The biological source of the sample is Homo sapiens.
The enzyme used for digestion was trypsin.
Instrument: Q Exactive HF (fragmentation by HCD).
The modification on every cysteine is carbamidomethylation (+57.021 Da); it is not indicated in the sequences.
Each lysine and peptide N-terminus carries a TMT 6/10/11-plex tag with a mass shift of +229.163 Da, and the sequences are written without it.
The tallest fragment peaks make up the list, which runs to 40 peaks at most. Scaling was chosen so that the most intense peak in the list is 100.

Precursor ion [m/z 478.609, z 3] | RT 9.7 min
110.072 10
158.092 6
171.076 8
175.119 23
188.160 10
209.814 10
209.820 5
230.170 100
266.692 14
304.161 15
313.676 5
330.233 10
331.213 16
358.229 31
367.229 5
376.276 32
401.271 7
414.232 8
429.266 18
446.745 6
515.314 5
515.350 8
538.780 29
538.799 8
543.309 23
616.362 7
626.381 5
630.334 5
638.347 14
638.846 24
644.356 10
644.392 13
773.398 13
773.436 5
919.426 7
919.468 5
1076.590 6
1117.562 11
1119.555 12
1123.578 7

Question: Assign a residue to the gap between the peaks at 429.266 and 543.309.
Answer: The peaks are 114.043 apart, matching asparagine (N) with residue mass 114.043.

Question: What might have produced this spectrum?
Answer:
1. QANTEERK - 99%

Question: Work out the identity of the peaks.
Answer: {"230.17": "intact tag", "266.69": "y2++", "330.23": "a1", "331.21": "y3++", "358.23": "b1", "376.28": "y1", "401.27": "a2", "429.27": "b2", "515.31": "a3", "515.35": "y2-NH3", "538.80": "y7++", "543.31": "b3", "616.36": "a4", "644.36": "b4", "644.39": "y3-NH3", "773.40": "b5", "773.44": "y4-NH3", "1076.59": "y7"}

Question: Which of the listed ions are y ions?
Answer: y1, y2, y3 and y7.

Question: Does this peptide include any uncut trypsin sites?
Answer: Cleavage was missed after R7, for a total of 1.